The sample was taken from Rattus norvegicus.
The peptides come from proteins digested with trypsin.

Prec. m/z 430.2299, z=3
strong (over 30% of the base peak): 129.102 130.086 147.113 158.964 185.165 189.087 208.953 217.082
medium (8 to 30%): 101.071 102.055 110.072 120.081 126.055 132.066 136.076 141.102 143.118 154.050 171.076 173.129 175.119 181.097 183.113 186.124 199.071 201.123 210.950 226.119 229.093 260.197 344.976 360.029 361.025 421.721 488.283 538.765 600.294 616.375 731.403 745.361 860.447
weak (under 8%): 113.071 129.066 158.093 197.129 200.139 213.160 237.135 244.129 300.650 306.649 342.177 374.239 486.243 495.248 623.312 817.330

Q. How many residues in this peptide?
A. Residues: 11.

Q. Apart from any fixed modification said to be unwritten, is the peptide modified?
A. No, nothing to report.

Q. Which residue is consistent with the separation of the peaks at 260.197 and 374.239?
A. The residue mass of asparagine (N) is 114.043, which matches the gap of 114.042.

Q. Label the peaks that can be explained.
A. 147.113 y1+ +K, 260.197 y2+ +I, 374.239 y3+ +N, 488.283 y4+ +N, 616.375 y5+ +K, 731.403 y6+ +D, 860.447 y7+ +E, 495.248 y8++ +E, 538.765 y9++ +S, 213.160 b2+ +VL, 129.102 y1-H2O+, 130.086 y1-NH3+, 421.721 y7-H2O++, 486.243 y8-H2O++, 185.165 a2+, 342.177 int NNI, 102.055 imm(E)

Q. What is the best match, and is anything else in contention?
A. VLSEEDKNNIK (high, 99%)

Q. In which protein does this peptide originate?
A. Alpha globin (Hba-a3, A0A9K3Y8D0), residues 2 to 12.